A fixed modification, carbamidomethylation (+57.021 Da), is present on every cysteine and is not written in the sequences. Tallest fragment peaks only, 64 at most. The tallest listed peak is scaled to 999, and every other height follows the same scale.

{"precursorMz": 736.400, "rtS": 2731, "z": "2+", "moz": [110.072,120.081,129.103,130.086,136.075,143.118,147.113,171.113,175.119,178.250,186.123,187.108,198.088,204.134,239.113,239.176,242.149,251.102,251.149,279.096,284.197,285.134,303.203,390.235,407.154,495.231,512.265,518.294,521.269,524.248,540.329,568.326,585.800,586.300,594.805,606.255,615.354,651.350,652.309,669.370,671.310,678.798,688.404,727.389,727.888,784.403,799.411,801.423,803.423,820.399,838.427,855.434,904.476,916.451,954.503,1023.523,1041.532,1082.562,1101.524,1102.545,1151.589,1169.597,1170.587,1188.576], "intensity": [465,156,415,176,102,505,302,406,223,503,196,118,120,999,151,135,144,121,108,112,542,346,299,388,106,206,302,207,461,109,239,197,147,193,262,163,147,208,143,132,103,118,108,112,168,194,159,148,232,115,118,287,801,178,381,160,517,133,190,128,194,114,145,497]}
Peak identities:
147.113 → y1 +K
204.134 → y2 +G
303.203 → y3 +V
390.235 → y4 +S
518.294 → y5 +Q
688.404 → y7 +AV
803.423 → y8 +D
904.476 → y9 +T
1041.532 → y10 +H
521.269 → y10^2
594.805 → y11^2 +F
651.350 → y12^2 +I
171.113 → b2 +GI
284.197 → b3 +I
568.326 → b5 +FH
669.370 → b6 +T
784.403 → b7 +D
855.434 → b8 +A
954.503 → b9 +V
1082.562 → b10 +Q
1169.597 → b11 +S
129.103 → y1-H2O
130.086 → y1-NH3
186.123 → y2-H2O
187.108 → y2-NH3
1023.523 → y10-H2O
512.265 → y10-H2O^2
1170.587 → y11-H2O
585.800 → y11-H2O^2
1151.589 → b11-H2O
143.118 → a2
540.329 → a5
727.389 → precursor-H2O^2
727.888 → precursor-NH3^2
239.113 → int(HT)
285.134 → int(FH)
110.072 → imm(H)
120.081 → imm(F)
586.300 → y11-H2O^2 M+1
Interpretation: GIIFHTDAVQSVGK
Conf.: very high, 99%
Other candidates: n/a
Modifications: none
Explained intensity: 73%
Bonds covered: 12 of 13
Measured neutral mass: 1470.785 Da

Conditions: Sample organism: Moorella thermoacetica ATCC 39073. Conditions of this sample: strain: ATCC 39073. Digestion of the proteins employed trypsin. The fragmentation method was HCD, and the measurements were made on Orbitrap Fusion Lumos.